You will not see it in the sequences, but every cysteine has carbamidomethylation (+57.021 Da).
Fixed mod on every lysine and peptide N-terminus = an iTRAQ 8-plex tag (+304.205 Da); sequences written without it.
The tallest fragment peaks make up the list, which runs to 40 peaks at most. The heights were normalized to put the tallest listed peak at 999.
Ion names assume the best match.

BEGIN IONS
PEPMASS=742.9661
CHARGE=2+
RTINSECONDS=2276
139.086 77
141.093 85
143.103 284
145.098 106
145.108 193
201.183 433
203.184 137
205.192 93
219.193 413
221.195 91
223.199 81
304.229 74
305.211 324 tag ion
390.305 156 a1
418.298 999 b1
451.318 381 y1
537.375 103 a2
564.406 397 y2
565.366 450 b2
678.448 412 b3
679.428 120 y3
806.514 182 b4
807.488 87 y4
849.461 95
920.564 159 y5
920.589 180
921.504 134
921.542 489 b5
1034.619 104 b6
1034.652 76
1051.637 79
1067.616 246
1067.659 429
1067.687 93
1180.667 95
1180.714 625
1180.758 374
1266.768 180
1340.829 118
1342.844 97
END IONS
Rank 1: IFLQDIK (secure)
Mods: only the fixed ones
Chemical formula: C56[13C]14H117N15[15N]2O17
Calculated mass: 1483.9224 Da
Precursor mass error: -3.2 ppm
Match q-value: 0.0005
From protein: Ferritin heavy chain (FTH1, Q2MHN2)
Position in protein: 81-87
Taxon: Felis catus
Order taken from the database: none

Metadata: Species: Felis catus. Proteins were subjected to digestion with trypsin. Recorded on TripleTOF 5600.